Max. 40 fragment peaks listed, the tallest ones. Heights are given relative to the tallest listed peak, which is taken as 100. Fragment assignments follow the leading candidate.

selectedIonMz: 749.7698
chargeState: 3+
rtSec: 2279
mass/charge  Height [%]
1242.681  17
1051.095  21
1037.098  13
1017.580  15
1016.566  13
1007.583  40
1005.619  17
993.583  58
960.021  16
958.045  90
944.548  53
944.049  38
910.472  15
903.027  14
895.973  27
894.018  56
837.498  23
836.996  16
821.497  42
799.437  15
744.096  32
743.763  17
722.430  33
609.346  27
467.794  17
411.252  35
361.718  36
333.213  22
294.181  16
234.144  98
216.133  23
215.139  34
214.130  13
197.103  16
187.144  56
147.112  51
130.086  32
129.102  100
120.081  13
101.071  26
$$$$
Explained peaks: 147.112 (y1 +K), 234.144 (y2 +S), 333.213 (y3 +V), 1242.681 (y11), 1017.580 (y19++), 214.130 (b2 +GR), 609.346 (b6), 722.430 (b7 +L), 361.718 (b7++), 821.497 (b8 +V), 411.252 (b8++), 467.794 (b9++ +L), 1005.619 (b10 +A), 836.996 (b16++), 894.018 (b17++ +N), 958.045 (b18++ +Q), 1007.583 (b19++ +V), 1051.095 (b20++ +S), 129.102 (y1-H2O), 130.086 (y1-NH3), 216.133 (y2-H2O), 197.103 (b2-NH3), 743.763 (prec-H2O+++), 744.096 (prec-NH3+++), 101.071 (immonium Q), 837.498 (b16++ M+1)
Proposed peptides:
- GRAPQVLVLAPTRELANQVSK (confidence 0.99)
PTMs: none | Error: +0.7 ppm | Intensity explained: 71% | Bond coverage: 11 of 20 | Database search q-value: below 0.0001 | Protein match: Nucleolar RNA helicase 2 (DDX21, Q9NR30) | Protein positions: 258-278 | Taxon: Homo sapiens | Stretches of unproven order: G1-R2, A3-V6, P11-A16

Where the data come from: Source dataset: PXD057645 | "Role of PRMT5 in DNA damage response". Organism of origin: Homo sapiens. The study examines PRMT5, a symmetric arginine dimethyltransferase, and its interacting nuclear and mitochondrial proteins in human cells, and evaluates arginine methylation of these partners. Experimental condition: treatment: untreated. Digestion enzyme: trypsin. Fragmentation: HCD; instrument: Orbitrap Exploris 240.